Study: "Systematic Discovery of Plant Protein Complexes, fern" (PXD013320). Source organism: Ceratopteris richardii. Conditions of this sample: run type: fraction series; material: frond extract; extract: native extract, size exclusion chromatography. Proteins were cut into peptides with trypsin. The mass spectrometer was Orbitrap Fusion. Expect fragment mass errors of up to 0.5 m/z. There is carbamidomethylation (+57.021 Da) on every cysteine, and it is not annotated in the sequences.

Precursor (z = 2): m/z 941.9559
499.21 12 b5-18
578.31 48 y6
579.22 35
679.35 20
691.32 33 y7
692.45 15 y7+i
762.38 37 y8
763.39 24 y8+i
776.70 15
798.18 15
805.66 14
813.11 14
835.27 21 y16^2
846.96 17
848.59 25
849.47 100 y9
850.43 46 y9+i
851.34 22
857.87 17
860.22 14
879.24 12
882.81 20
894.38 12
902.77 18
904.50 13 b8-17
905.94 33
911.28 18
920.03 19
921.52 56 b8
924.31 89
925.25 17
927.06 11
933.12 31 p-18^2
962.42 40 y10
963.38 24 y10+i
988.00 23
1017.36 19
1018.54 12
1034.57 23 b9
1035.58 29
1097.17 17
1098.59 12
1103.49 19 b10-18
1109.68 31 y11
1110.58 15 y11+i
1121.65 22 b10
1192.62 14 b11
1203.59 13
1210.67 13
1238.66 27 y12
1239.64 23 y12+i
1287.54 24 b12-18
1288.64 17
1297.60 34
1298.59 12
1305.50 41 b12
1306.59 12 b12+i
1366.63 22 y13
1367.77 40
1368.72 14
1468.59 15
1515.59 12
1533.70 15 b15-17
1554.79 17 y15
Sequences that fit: {"DVNSTQEFLSALSSAGEK": 0.99}
Modifications: none | Calculated monoisotopic mass: 1881.8956 Da | Backbone bonds with an ion: 10 of 17 | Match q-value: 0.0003 | Protein match: Thioredoxin domain-containing protein (KP509_14G084200, A0A8T2TEW9) | Location: 83-100 | Taxon: Ceratopteris richardii | Residues whose order the peaks leave open: D1-V2, S4-T5, S13-K18